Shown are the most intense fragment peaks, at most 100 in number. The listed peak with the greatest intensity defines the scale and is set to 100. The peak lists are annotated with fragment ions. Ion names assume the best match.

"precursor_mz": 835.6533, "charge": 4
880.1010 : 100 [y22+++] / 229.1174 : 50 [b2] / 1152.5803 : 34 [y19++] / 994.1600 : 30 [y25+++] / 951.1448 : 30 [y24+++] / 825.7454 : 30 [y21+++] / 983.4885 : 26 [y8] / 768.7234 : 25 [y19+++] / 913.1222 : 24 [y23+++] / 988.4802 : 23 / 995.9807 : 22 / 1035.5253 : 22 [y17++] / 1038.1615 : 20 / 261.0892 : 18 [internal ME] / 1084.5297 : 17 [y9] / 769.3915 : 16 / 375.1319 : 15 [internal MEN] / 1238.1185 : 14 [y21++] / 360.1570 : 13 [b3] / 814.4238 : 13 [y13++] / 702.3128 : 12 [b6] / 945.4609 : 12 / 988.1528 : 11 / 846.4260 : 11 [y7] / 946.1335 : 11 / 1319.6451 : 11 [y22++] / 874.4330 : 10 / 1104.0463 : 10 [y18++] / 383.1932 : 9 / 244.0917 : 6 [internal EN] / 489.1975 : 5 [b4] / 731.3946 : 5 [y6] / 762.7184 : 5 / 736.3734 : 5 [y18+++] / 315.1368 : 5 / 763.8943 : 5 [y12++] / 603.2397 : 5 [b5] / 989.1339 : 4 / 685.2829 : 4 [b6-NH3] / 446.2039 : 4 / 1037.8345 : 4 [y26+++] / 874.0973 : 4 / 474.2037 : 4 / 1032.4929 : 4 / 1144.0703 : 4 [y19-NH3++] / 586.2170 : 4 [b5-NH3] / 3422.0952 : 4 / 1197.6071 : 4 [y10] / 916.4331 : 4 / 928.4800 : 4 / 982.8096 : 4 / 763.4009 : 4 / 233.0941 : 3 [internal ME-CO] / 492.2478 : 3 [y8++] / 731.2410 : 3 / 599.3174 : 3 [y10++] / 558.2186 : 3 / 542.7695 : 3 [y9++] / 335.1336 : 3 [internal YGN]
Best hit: DLMENVYGNPHSQNITSK[GG]LTHDTVEQVR - 99%
Modified residues: a diglycine remnant of ubiquitin on K18 | Elemental formula: C140H223N43O50S | Precursor mass error: -3.3 ppm | Explained intensity: 75% | Bond coverage: 16 of 27 | Protein: Molybdenum cofactor sulfurase (Mocos, Q14CH1) | Protein positions: 71-98 | Taxon: Mus musculus

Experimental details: The sample material stems from Mus musculus. Urea lysis, DTT reduction, iodoacetamide alkylation, trypsin digestion, C18 desalting, K-ε-GG antibody enrichment (PTMScan); nanoLC on 30 cm C18 column, Q Exactive Plus data-dependent top 10, positive mode. The proteins had been digested by trypsin. Fragment ions were generated by HCD.